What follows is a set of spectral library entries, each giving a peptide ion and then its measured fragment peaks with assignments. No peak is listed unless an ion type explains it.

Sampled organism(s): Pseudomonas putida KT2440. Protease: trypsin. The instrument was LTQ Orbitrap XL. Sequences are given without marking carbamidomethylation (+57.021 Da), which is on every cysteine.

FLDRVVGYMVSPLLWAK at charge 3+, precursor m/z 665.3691
147.112 20 y1
201.124 13 y2-NH3
324.230 5 internal PLL
364.230 40 y6++
404.230 39 y3
517.313 20 y4
727.450 71 y6
787.445 22 b7
814.482 96 y7
913.547 27 y8
950.505 100 b8
1053.558 6 a9
1081.551 88 b9
How sure: 99%

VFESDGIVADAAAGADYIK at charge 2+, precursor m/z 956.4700
219.149 41 a2
247.143 27 b2
666.337 6 y6
737.382 12 y7
808.412 13 y8
879.456 18 y9
994.487 20 y10
1065.519 73 y11
1164.584 100 y12
1334.697 7 y14
How sure: 99%